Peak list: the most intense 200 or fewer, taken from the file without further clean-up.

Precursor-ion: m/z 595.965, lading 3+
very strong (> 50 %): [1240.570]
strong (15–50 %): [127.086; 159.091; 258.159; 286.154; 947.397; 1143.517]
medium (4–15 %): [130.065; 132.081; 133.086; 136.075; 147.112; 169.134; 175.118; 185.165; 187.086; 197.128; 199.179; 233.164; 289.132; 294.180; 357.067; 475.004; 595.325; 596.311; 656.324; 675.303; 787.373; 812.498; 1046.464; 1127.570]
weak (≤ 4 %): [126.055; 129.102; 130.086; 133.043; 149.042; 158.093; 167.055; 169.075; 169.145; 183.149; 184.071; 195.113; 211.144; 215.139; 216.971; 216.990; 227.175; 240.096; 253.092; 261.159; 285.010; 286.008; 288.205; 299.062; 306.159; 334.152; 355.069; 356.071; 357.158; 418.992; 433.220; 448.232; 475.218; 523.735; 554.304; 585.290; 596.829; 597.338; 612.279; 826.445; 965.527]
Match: VWFLPPVC[+57.0215]MAHC[+57.0215]IR (prob. 99%)
Share of listed intensity explained: 64%
Cleavages seen: 12 of 13
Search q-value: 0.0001
Organism: Rattus norvegicus
Annotated peaks: 175.118 y1, 288.205 y2, 448.232 y3, 585.290 y4, 656.324 y5, 787.373 y6, 947.397 y7, 1046.464 y8, 523.735 y8 2+, 1143.517 y9, 1240.570 y10, 286.154 b2, 433.220 b3, 158.093 y1-NH3, 612.279 y10-NH3 2+, 258.159 a2, 169.134 internal-PV-CO, 183.149 internal-LP-CO, 195.113 internal-PP, 197.128 internal-PV, 211.144 internal-LP, 233.164 internal-FL-CO, 261.159 internal-FL, 294.180 internal-PPV, 306.159 internal-WF-CO, 334.152 internal-WF, 357.158 internal-PVC[+57.0215], 133.043 immonium C(cam), 159.091 immonium W

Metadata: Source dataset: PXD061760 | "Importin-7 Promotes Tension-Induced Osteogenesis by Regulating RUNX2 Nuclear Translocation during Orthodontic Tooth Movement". The sample under study is from Rattus norvegicus. Experimental condition: material: bone marrow mesenchymal stem cells (lysate); pull-down: IgG control; extract: immunoprecipitate. Proteins were cut into peptides with trypsin. The spectra were recorded on Q Exactive. Fragment peaks have been charge-reduced to 1+ wherever their charge could be determined.